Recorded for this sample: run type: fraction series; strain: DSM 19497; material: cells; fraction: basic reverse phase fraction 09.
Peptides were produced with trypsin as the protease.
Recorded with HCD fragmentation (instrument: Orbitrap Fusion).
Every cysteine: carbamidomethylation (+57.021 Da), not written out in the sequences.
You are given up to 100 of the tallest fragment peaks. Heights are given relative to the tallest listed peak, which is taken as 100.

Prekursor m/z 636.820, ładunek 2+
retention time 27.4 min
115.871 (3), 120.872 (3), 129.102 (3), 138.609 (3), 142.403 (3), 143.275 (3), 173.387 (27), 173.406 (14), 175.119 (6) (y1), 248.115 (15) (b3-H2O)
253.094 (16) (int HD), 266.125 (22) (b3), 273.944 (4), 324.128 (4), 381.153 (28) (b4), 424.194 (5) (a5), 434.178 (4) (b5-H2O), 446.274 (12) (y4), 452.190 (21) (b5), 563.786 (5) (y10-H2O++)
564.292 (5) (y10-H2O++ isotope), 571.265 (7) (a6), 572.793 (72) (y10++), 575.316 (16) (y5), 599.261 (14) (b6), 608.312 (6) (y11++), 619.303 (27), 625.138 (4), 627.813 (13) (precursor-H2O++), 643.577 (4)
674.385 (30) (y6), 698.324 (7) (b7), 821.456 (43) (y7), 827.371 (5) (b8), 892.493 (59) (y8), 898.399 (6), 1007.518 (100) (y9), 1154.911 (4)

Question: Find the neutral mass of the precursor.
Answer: By the relation M = (m/z − 1.00728) × 2, M is 1271.625 Da.

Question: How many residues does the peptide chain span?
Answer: Peptide length = 12 residues.

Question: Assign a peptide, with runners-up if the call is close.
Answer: GAHDAFVEALSR
Confidence: 99%

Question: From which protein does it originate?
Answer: Gamma-aminobutyraldehyde dehydrogenase (prr, A0A0D8FY51), residues 293 to 304.

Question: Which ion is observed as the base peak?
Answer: m/z 1007.518 corresponds to y9, i.e. the last 9 residues (DAFVEALSR), charge 1+.